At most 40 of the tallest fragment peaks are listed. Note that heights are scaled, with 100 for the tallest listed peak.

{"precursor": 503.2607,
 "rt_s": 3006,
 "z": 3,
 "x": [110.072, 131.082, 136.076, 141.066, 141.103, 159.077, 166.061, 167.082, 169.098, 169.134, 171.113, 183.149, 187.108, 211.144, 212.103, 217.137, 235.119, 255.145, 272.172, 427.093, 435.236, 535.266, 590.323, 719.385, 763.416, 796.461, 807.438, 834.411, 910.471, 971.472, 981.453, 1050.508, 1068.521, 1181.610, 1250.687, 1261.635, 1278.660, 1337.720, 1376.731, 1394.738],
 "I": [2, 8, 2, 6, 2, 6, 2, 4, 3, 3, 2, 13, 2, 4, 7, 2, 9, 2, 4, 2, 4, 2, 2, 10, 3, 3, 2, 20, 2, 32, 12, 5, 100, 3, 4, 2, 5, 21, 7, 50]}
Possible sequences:
1. ASAPIPHDGNLYPR, probability 99%
Chemical formula: C67H102N20O20 | Backbone bonds with an ion: 9 of 13 | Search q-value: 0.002 | Protein: Syntenin-1 (SDCBP, O00560) | Location: 35-48 | Organism: Homo sapiens | Precursor neutral mass: 1506.760 Da | Residues the ladder does not order: A1-S2, G9-L11, P13-R14
Annotation: 272.172 y2, 435.236 y3, 719.385 y6, 834.411 y7, 971.472 y8, 1068.521 y9, 1181.610 y10, 1278.660 y11, 159.077 b2, 255.145 y2-NH3, 1050.508 y9-H2O, 1261.635 y11-NH3, 141.066 b2-H2O, 212.103 b3-H2O, 131.082 a2, 141.103 AP-CO internal, 169.098 AP internal, 183.149 PI-CO internal, 211.144 PI internal, 235.119 PH internal, 110.072 Imm-H, 136.076 Imm-Y

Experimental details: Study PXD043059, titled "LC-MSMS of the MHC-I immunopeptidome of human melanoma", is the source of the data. Biological source: Homo sapiens. Experimental condition: extract: MHC class I immunoprecipitated peptides. Proteolytic digestion was not part of the sample preparation. The data come from orbitrap.